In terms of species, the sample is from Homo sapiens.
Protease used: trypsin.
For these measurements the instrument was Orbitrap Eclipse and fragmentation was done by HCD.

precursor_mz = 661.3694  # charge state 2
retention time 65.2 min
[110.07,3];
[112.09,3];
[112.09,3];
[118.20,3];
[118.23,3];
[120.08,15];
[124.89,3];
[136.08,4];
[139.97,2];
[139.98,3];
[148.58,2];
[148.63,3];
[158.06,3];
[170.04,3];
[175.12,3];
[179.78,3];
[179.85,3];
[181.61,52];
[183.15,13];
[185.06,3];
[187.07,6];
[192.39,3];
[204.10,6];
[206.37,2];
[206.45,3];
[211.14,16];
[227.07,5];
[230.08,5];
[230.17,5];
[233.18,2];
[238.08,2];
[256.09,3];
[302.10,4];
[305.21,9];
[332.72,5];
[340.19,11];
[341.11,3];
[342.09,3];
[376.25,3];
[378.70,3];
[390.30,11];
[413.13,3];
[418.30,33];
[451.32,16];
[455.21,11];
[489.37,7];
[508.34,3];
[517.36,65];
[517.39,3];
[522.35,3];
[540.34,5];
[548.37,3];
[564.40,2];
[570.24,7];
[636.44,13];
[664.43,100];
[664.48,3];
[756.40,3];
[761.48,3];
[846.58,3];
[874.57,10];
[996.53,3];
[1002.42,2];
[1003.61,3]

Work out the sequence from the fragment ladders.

Precursor record: m/z 661.3694 | charge 2+ | neutral mass 1320.724 Da.

Beginning at a proton (1.007), read the b ions from the N-terminus:
b1 418.30: +417.29 = L/I with the terminal +304.21
b2 517.36: +99.06 = V
b3 664.43: +147.07 = F
b4 761.48: +97.05 = P
b5 874.57: +113.09 = L/I
b6 1003.61: +129.04 = E
What is left from the last b ion to MH+ less water: 300.11 = a gap consistent with H + Y, or N + W

Reading, N- to C-terminus: [+304.2071]-LVFPLE[gap 300.11] (unresolved stretches are given as masses). Read L as L or I.

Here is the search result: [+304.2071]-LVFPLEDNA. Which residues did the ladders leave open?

- DNA: calculated 300.107, observed 300.11
The whole peptide comes to 1320.725 Da, against 1320.724 measured.

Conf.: 99%
Interpreted peaks: 204.10 = y2 +NA, 418.30 = b1 +[+304.2071]-L, 517.36 = b2 +V, 664.43 = b3 +F, 761.48 = b4 +P, 874.57 = b5 +L, 1003.61 = b6 +E, 187.07 = y2-NH3, 302.10 = y3-NH3, 390.30 = a1, 489.37 = a2, 636.44 = a3, 846.58 = a5, 183.15 = int. PL-CO, 211.14 = int. PL, 230.08 = int. DN, 340.19 = int. PLE, 455.21 = int. PLED, 120.08 = F immonium, 305.21 = whole tag